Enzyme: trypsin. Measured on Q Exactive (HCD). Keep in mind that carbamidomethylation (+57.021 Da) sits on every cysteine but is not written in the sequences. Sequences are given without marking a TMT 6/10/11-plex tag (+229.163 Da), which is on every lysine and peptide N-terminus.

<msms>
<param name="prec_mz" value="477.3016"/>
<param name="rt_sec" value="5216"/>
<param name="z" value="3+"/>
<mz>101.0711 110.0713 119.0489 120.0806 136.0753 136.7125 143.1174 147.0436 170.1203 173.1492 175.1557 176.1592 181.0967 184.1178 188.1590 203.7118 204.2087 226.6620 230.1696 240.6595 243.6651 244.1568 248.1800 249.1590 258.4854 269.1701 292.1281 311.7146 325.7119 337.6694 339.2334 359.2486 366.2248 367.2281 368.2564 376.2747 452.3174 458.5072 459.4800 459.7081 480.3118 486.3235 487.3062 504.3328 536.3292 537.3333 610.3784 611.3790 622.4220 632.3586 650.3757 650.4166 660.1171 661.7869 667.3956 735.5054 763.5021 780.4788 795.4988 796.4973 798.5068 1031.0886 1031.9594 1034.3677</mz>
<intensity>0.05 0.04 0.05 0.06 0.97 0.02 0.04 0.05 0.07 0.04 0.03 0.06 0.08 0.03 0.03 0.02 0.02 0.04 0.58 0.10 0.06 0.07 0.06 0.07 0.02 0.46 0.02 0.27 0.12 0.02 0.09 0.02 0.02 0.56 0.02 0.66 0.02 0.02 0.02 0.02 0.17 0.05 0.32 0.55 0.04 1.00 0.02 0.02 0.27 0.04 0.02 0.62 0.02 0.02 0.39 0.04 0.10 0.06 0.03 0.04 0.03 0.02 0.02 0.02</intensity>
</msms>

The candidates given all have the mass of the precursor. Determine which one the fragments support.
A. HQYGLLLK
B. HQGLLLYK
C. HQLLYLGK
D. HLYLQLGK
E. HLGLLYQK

E: HLGLLYQK.

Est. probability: 0.99
Ion assignments:
b3	537.33
Y immonium	136.08
y1	376.27
b4	650.42
whole tag	230.17
b1	367.23
y2	504.33
b3^2+	269.17
y3	667.40
y2-NH3	487.31
a4	622.42
b2	480.31
b4^2+	325.71
b5	763.50
b2^2+	240.66
a1	339.23
y2-NH3^2+	244.16
y4	780.48
y2-H2O	486.32
Q immonium	101.07
a5	735.51
H immonium	110.07
b1^2+	184.12
a2	452.32
y1-NH3	359.25
y3-NH3	650.38
int. YQ	292.13